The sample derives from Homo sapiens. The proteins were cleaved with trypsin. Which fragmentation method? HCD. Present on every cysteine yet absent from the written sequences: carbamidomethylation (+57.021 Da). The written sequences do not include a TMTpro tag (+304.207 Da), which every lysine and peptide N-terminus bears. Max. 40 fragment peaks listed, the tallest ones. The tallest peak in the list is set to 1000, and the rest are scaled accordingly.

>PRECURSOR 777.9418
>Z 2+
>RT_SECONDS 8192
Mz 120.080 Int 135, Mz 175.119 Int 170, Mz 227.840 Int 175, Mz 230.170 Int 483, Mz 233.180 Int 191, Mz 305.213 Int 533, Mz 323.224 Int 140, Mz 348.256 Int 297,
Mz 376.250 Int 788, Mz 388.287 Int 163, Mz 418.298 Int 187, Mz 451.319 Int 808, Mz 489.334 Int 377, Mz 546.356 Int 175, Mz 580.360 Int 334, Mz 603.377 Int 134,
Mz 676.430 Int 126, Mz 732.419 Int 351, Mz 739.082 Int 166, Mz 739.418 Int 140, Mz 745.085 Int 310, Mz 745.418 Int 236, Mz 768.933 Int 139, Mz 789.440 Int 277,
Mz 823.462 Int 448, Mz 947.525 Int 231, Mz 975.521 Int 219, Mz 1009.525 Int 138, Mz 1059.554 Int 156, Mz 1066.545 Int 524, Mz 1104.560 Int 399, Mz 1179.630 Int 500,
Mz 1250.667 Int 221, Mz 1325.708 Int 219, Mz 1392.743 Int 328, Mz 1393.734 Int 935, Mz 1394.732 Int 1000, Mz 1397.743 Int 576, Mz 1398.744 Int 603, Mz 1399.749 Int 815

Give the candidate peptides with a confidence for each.
ALGGEGWEK
Match probability: 0.99
Other contenders: n/a

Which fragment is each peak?
m/z 451.319: y1
m/z 580.360: y2
m/z 823.462: y4
m/z 1009.525: y6
m/z 1066.545: y7
m/z 1179.630: y8
m/z 376.250: b1
m/z 489.334: b2
m/z 546.356: b3
m/z 603.377: b4
m/z 732.419: b5
m/z 789.440: b6
m/z 975.521: b7
m/z 1104.560: b8
m/z 348.256: a1
m/z 947.525: a7
m/z 768.933: prec-H2O++
m/z 305.213: tag ion

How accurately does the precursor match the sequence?
m/z calculated: 777.9422. Resulting error: -0.5 ppm.

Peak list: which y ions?
y1, y2, y4, y6, y7 and y8.

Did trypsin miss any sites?
No missed sites.

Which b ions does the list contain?
b1, b2, b3, b4, b5, b6, b7 and b8.